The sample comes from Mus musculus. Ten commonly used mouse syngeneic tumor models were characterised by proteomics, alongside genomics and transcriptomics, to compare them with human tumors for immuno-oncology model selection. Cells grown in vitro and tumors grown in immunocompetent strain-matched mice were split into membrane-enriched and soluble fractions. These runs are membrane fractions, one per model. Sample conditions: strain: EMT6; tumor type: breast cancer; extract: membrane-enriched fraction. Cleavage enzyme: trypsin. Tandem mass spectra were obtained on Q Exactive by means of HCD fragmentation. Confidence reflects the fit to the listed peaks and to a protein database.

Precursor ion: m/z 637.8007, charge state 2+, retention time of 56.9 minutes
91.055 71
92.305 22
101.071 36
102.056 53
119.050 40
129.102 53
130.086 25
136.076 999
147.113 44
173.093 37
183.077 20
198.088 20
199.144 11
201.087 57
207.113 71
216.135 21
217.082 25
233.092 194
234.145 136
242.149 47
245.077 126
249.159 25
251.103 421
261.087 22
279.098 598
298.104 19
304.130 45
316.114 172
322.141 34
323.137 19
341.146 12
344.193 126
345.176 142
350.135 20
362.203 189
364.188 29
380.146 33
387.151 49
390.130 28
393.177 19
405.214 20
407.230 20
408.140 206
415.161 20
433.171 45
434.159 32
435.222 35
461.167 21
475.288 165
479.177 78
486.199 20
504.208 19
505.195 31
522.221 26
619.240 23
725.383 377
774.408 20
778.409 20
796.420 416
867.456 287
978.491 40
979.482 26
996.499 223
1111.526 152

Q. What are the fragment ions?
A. 147.113 = y1 +K, 234.145 = y2 +S, 362.203 = y3 +Q, 475.288 = y4 +I, 725.383 = y6 +SY, 796.420 = y7 +A, 867.456 = y8 +A, 996.499 = y9 +E, 1111.526 = y10 +D, 279.098 = b2 +YD, 408.140 = b3 +E, 479.177 = b4 +A, 129.102 = y1-H2O, 130.086 = y1-NH3, 216.135 = y2-H2O, 344.193 = y3-H2O, 345.176 = y3-NH3, 778.409 = y7-H2O, 978.491 = y9-H2O, 979.482 = y9-NH3, 261.087 = b2-H2O, 390.130 = b3-H2O, 461.167 = b4-H2O, 619.240 = b6-H2O, 251.103 = a2, 380.146 = a3, 173.093 = int. EA-CO, 183.077 = int. EA-H2O, 201.087 = int. EA, 217.082 = int. DE-CO, 242.149 = int. IQ, 245.077 = int. DE, 298.104 = int. DEA-H2O, 304.130 = int. ASY-H2O, 316.114 = int. DEA, 322.141 = int. ASY, 364.188 = int. SYI, 387.151 = int. DEAA, 393.177 = int. AASY, 405.214 = int. YIQ, 435.222 = int. ASYI, 101.071 = imm. Q, 102.056 = imm. E, 136.076 = imm. Y

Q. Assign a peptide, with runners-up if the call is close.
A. YDEAASYIQSK - secure